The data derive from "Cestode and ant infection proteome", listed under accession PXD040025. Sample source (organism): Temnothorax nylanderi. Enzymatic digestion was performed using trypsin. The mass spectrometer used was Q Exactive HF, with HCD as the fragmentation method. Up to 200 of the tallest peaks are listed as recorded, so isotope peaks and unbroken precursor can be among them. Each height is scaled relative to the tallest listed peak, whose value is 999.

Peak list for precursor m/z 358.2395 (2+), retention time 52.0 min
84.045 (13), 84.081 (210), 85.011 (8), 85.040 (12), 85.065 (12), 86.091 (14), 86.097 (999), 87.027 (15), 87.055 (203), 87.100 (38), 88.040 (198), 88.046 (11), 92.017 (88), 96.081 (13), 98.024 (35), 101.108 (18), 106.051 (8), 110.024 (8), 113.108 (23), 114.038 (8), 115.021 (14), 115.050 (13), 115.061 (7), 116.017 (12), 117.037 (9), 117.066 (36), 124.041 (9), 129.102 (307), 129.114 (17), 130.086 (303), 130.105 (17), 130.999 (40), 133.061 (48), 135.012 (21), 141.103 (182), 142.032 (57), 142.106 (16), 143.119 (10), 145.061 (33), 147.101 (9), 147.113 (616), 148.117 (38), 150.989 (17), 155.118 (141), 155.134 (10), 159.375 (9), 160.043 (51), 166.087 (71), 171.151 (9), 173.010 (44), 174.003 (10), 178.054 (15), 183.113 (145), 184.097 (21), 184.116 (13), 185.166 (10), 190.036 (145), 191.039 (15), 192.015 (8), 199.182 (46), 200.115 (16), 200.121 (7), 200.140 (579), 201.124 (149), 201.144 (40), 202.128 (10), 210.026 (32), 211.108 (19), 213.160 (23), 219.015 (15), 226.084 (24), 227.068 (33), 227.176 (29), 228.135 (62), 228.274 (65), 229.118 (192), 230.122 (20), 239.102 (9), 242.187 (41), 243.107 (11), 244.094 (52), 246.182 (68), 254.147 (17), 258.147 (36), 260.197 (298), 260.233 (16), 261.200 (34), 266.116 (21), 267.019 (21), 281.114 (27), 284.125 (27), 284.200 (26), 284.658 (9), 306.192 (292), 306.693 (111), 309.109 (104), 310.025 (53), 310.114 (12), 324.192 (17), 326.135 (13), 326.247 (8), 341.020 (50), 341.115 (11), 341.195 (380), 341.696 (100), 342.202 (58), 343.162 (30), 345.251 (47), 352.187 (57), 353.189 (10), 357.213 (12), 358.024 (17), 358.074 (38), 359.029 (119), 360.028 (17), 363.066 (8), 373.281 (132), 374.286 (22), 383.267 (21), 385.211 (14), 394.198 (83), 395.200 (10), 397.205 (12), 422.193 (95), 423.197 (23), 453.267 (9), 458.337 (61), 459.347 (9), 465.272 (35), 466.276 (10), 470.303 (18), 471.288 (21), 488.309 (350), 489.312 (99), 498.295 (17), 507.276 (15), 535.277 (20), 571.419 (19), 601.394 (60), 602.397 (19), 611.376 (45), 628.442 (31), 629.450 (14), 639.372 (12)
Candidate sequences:
- SGLIVVK | very high
Modifications: none; Intensity explained: 32%; Bond coverage: 6 of 6; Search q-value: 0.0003
Identified fragments: 84.081 = immonium K-17; 86.097 = immonium L/I; 87.100 = immonium L/I 13C; 101.108 = immonium K; 117.066 = a2; 129.102 = y1-18; 130.086 = y1-17; 130.105 = y1-18 13C; 145.061 = b2; 147.113 = y1; 148.117 = y1 13C; 246.182 = y2; 258.147 = b3; 284.200 = GLI internal; 326.247 = LIV internal; 345.251 = y3; 383.267 = GLIV internal; 458.337 = y4; 470.303 = b5; 571.419 = y5; 628.442 = y6; 629.450 = y6 13C